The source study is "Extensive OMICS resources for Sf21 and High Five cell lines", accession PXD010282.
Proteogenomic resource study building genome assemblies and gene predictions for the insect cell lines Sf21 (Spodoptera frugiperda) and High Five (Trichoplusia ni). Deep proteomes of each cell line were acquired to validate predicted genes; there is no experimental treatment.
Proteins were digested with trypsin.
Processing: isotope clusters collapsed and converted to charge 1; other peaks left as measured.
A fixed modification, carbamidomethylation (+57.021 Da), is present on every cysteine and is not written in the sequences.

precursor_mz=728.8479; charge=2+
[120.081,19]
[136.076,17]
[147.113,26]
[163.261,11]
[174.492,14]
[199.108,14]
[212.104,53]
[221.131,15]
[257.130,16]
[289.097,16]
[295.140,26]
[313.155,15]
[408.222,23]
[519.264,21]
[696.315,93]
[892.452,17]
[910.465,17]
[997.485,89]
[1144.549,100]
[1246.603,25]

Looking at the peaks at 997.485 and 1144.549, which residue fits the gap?
Spacing 147.064 -> phenylalanine (F), residue mass 147.068.

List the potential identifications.
NPTFSTLCQNFK
ID confidence: 0.99

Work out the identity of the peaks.
1144.549 is y9, 696.315 is y5, 997.485 is y8, 212.104 is b2, 295.140 is b3-H2O, 147.113 is y1, 408.222 is y3, 519.264 is y4-NH3, 120.081 is Imm-F, 892.452 is y7-H2O, 289.097 is internal CQ, 313.155 is b3, 199.108 is internal PT

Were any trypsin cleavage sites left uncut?
No site was missed.

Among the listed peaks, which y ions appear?
y1, y3, y5, y8 and y9.

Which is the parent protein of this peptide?
Uncharacterized protein LOC113504943 isoform X1 (LOC113504943, A0A7E5WRJ9, Trichoplusia ni), residues 112 to 123.